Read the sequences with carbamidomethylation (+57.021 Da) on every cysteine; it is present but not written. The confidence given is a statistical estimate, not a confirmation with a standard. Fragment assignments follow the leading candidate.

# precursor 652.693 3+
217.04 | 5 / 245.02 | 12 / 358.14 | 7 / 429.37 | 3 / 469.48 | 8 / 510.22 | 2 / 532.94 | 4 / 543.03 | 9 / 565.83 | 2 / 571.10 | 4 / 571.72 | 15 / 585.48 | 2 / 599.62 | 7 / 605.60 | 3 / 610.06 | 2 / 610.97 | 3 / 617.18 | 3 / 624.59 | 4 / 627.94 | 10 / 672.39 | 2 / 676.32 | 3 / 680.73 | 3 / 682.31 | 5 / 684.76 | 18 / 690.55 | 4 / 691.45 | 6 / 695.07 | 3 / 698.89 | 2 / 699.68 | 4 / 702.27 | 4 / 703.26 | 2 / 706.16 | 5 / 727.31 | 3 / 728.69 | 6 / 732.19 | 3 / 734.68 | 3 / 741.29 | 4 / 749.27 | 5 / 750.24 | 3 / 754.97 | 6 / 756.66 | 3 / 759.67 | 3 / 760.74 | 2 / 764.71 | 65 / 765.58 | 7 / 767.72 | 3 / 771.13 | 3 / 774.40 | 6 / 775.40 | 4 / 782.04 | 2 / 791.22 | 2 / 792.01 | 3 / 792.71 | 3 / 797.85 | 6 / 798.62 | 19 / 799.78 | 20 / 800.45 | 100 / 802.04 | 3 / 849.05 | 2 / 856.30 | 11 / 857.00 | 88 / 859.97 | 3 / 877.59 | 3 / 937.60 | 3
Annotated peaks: 937.60 [y8], 543.03 [y9 2+ +F], 627.94 [y11 2+ +GI], 684.76 [y12 2+ +L], 764.71 [y13 2+ +C], 800.45 [y14 2+ +A], 857.00 [y15 2+ +L], 571.72 [y15 3+], 245.02 [b2 +DE], 358.14 [b3 +L], 702.27 [b6 +ACL], 217.04 [a2]
Putative peptide: DELACLGIFPLKNPKQL
Confidence: 0.99
PTMs: only the fixed ones
Elemental formula: C89H146N22O25S
Calculated mass: 1955.0550 Da
Explained intensity: 60%
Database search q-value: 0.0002
Stretches of unproven order: D1-E2, G7-I8, P10-L17

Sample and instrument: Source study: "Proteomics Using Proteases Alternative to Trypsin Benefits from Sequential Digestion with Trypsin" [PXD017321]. Sample source (organism): Schizosaccharomyces pombe OY26. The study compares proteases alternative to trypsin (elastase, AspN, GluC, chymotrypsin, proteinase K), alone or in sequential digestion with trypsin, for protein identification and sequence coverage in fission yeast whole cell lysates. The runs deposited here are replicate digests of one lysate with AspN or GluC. Peptides were generated by digestion with Asp-N. The fragmentation method was CID, and the measurements were made on LTQ Orbitrap Elite. MS2 resolution: low (0.5 m/z tolerance).